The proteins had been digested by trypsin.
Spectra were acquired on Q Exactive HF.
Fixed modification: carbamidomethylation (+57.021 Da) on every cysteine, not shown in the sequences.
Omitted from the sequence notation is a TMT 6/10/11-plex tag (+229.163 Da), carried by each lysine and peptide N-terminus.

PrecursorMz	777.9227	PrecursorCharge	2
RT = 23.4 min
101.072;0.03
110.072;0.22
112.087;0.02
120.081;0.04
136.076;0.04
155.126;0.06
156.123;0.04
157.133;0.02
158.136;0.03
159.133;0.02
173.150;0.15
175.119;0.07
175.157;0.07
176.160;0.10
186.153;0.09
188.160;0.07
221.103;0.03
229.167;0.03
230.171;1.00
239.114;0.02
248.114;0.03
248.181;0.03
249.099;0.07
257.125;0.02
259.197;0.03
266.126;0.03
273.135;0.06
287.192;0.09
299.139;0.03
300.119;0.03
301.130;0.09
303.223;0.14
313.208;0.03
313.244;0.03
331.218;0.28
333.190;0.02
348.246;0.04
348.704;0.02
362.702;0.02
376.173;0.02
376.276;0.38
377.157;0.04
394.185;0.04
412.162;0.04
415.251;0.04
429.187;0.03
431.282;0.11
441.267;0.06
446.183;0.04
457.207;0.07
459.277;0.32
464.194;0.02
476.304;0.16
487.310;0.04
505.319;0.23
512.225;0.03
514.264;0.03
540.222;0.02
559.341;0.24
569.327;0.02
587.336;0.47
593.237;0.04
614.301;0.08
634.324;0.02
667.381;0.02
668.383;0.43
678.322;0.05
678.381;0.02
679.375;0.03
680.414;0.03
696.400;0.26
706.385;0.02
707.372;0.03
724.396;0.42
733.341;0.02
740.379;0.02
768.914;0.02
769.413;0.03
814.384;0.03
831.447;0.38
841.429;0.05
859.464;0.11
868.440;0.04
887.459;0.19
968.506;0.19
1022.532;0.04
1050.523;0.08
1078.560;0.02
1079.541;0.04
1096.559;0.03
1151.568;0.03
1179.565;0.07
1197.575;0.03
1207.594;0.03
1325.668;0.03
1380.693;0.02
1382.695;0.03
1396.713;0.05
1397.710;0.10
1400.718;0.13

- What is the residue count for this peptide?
  It has 8 residues.

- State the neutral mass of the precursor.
  1553.831 Da, from (m/z − 1.00728) × 2.

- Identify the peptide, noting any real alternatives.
  TQQHYYEK [99%]

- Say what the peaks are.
  376.276 [y1 +K], 505.319 [y2 +E], 668.383 [y3 +Y], 831.447 [y4 +Y], 968.506 [y5 +H], 1096.559 [y6 +Q], 331.218 [b1 +T], 459.277 [b2 +Q], 587.336 [b3 +Q], 724.396 [b4 +H], 362.702 [b4²⁺], 887.459 [b5 +Y], 1050.523 [b6 +Y], 1179.565 [b7 +E], 487.310 [y2-H2O], 1078.560 [y6-H2O], 1079.541 [y6-NH3], 1207.594 [y7-NH3], 441.267 [b2-H2O], 569.327 [b3-H2O], 706.385 [b4-H2O], 707.372 [b4-NH3], 303.223 [a1], 431.282 [a2], 559.341 [a3], 696.400 [a4], 859.464 [a5], 1022.532 [a6], 1151.568 [a7], 768.914 [precursor-H2O²⁺], 769.413 [precursor-NH3²⁺], 257.125 [int QQ], 266.126 [int QH], 273.135 [int HY-CO], 301.130 [int HY], 394.185 [int QQH], 429.187 [int QHY], 464.194 [int HYY], 593.237 [int HYYE], 101.072 [imm Q], 110.072 [imm H], 136.076 [imm Y], 230.171 [tag ion]

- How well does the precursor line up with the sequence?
  We calculate m/z 777.9195, so the error is +4.2 ppm.